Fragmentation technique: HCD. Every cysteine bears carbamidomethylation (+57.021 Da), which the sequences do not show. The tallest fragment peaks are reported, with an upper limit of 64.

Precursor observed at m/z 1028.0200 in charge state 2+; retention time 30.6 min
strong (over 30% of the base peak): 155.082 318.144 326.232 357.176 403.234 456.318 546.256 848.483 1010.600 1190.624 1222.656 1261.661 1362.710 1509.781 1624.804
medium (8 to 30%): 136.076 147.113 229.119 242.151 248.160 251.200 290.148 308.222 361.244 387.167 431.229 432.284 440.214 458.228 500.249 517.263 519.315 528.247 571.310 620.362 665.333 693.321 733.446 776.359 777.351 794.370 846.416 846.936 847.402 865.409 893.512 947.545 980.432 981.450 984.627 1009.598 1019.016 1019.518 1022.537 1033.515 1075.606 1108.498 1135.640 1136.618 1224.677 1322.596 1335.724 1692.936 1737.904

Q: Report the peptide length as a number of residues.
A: The peptide has 19 residues.

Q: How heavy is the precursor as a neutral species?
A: (m/z − 1.00728) × 2 = 2054.025 Da.

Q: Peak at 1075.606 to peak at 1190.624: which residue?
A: The interval measures 115.018 and matches aspartate (D), residue mass 115.027.

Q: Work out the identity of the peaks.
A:
ion	m/z
y1 +K	147.11
y2 +T	248.16
y3 +L	361.24
y4 +A	432.28
y5 +S	519.32
y6 +T	620.36
y7 +L	733.45
y8 +D	848.48
y9 +V	947.55
y10 +Q	1075.61
y11 +D	1190.62
y12 +A	1261.66
y13 +T	1362.71
y14 +F	1509.78
y15 +D	1624.80
y16 +I	1737.90
b2 +PG	155.08
b3 +Y	318.14
b4 +I	431.23
b5 +D	546.26
b6 +F	693.32
b7 +T	794.37
b8 +A	865.41
b9 +D	980.43
b10 +Q	1108.50
b12 +VD	1322.60
b5-H2O	528.25
b7-H2O	776.36
b8-H2O	847.40
a3	290.15
a4	403.23
a6	665.33
precursor-H2O(2+)	1019.02
int ID	229.12
immonium Y	136.08
precursor-H2O(2+) M+1	1019.52

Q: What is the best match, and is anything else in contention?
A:
1. PGYIDFTADQVDLTSALTK | very high, 99%

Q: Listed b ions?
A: b2, b3, b4, b5, b6, b7, b8, b9, b10 and b12.

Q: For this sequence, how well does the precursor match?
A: Error in ppm: +2.3 (calculated m/z 1028.0177).

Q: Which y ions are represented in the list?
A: y1, y2, y3, y4, y5, y6, y7, y8, y9, y10, y11, y12, y13, y14, y15 and y16.